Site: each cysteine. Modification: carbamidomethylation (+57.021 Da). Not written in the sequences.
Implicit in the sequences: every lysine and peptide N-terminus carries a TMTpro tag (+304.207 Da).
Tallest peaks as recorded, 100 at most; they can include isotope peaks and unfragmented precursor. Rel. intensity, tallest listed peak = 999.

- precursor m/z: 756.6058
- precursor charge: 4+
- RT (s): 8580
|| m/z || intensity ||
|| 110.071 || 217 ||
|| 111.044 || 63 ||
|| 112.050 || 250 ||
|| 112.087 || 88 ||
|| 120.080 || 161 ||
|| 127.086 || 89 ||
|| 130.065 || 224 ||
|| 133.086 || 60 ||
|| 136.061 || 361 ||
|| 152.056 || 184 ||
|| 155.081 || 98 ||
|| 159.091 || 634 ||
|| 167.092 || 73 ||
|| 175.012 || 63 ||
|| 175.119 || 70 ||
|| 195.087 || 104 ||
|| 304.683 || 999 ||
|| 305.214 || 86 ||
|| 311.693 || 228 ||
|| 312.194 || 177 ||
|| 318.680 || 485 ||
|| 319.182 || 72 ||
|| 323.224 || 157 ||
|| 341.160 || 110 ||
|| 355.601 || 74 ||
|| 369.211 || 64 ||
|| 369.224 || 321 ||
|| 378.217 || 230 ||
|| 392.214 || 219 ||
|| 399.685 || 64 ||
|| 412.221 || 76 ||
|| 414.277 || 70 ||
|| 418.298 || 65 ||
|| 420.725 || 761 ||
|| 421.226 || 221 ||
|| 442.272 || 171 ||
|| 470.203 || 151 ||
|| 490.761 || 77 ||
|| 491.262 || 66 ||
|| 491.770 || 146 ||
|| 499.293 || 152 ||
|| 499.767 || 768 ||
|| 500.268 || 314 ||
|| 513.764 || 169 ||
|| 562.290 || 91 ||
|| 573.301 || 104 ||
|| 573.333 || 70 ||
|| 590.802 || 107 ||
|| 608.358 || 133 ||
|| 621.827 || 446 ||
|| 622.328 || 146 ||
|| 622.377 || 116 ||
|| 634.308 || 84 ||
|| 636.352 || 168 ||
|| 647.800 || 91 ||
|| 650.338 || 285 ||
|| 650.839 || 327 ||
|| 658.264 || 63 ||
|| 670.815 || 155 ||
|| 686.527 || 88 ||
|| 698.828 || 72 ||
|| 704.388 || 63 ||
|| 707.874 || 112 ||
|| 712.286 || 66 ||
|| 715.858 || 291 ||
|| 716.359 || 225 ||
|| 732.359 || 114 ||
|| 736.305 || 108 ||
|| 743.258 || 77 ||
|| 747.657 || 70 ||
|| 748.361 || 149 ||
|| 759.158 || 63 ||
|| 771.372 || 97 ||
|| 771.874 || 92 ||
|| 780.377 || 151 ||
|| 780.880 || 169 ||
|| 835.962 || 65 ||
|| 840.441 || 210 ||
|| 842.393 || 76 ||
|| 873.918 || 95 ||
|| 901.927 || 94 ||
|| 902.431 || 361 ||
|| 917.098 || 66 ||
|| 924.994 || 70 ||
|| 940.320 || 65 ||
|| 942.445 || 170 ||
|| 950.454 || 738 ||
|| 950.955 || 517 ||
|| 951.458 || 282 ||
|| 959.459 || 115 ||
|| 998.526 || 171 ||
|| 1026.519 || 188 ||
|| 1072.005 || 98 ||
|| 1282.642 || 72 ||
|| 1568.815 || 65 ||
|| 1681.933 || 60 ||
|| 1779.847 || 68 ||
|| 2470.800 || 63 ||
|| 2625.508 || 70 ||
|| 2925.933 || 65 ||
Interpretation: HGHFGWPGWEMGPPGNWS(+79.97)PRPPR, probability 0.99
Mods: phosphorylation on S18 | Formula: C131[13C]7H189N38[15N]2O34PS | Precursor mass error: +0.6 ppm | Share of listed intensity explained: 60% | Cleavages seen: 13 of 22 | Source protein: Sequestosome-1 (SQSTM1, Q13501) | Location: 190-212 | Residues the ladder does not order: W9-E10, M11-G12, P13-S18, P19-R20
Matched peaks: 110.071 [imm. H]; 112.087 [imm. R-NH3]; 120.080 [imm. F]; 127.086 [internal PG-CO]; 155.081 [internal PG]; 159.091 [imm. W]; 167.092 [internal GH-CO]; 175.119 [y1]; 195.087 [internal GH]; 305.214 [intact tag]; 311.693 [y5²⁺]; 312.194 [y5²⁺ iso1]; 318.680 [b3²⁺]; 319.182 [b3²⁺ iso1]; 341.160 [internal GWP]; 369.224 [y3]; 392.214 [b4²⁺]; 414.277 [a1]; 420.725 [b5²⁺]; 421.226 [b5²⁺ iso1]; 442.272 [b1]; 470.203 [internal PGWE]; 499.293 [b2]; 513.764 [b6²⁺]; 562.290 [b7²⁺]; 573.301 [y10-H3PO4²⁺]; 590.802 [b8²⁺]; 608.358 [a3]; 621.827 [y11-H3PO4²⁺]; 622.328 [y11-H3PO4²⁺ iso1]; 622.377 [y5]; 636.352 [b3]; 650.338 [y12-H3PO4²⁺]; 650.839 [y12-H3PO4²⁺ iso1]; 658.264 [internal PGWEMG]; 670.815 [y11²⁺]; 715.858 [y13-H3PO4²⁺]; 716.359 [y13-H3PO4²⁺ iso1]; 748.361 [b10²⁺]; 771.372 [y6-H2O]; 780.377 [y14-H3PO4²⁺]; 780.880 [y14-H3PO4²⁺ iso1]; 840.441 [b5]; 842.393 [b12²⁺]; 901.927 [y16-H3PO4²⁺]; 950.454 [y17-H3PO4²⁺]; 950.955 [y17-H3PO4²⁺ iso1]; 951.458 [y17-H3PO4²⁺ iso2]; 998.526 [a6]; 1026.519 [b6]; 1072.005 [y19-H3PO4²⁺]

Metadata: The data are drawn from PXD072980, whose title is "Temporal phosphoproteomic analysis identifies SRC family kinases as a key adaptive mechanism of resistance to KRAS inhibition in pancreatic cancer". Species: Homo sapiens. Sample conditions: material: pancreatic cancer cells. Digestion was done with trypsin. Instrument = Orbitrap Exploris 480; fragmentation = HCD.